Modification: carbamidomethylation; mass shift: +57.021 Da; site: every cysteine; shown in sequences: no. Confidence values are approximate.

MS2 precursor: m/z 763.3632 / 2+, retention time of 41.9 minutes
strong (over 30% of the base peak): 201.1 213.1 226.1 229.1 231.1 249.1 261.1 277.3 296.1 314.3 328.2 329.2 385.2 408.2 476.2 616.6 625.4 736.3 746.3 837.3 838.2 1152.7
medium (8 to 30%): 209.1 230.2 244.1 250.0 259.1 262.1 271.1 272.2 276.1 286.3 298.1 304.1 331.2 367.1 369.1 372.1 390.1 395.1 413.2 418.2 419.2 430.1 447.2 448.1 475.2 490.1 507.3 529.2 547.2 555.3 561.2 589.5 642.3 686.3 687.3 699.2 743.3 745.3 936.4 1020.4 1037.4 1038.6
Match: EFPDTVTNDVFNK, 0.99
Mods: none
Elemental formula: C68H100N16O24
Monoisotopic mass: 1524.7096 Da
Protein: Endolytic murein transglycosylase (mltG, O34758)
Position in protein: 164-176
Organism: Bacillus subtilis
Labelled peaks: 261.1 y2 +NK, 408.2 y3 +F, 507.3 y4 +V, 736.3 y6 +ND, 837.3 y7 +T, 419.2 y7 2+, 936.4 y8 +V, 1037.4 y9 +T, 1152.7 y10 +D, 625.4 y11 2+ +P, 277.3 b2 +EF, 244.1 y2-NH3, 390.1 y3-H2O, 1020.4 y9-NH3, 259.1 b2-H2O, 249.1 a2, 838.2 y7 isotope, 1038.6 y9 isotope

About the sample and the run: The biological material was derived from Bacillus subtilis subsp. subtilis NCIB 3610 = ATCC 6051 = DSM 10. Enzyme used for proteolysis: trypsin. Fragment ions were generated by HCD. Fragment masses are of low resolution, good to about 0.5 m/z.